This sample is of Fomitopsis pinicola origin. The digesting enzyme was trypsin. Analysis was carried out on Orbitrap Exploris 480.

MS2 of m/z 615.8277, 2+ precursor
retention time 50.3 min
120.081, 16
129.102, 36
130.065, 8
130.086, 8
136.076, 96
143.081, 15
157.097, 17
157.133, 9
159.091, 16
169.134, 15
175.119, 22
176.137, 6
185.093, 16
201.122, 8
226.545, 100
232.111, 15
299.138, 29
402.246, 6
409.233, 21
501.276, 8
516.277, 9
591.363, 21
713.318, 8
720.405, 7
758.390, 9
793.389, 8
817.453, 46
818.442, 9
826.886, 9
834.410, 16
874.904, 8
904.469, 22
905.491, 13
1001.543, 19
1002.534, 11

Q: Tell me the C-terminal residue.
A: It is arginine (R).

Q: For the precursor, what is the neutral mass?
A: 1229.641 Da, obtained as 2 × (m/z − 1.00728).

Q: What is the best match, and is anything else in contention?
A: AASPSPEFIVGR, 0.99

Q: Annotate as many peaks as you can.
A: imm(F) at 120.081; b2 at 143.081; y1 at 175.119; y7^2 at 409.233; y9^2 at 501.276; y5 at 591.363; y6 at 720.405; y7 at 817.453; y9 at 1001.543

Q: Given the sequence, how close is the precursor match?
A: Since the calculated m/z is 615.8275, the error works out to +0.3 ppm.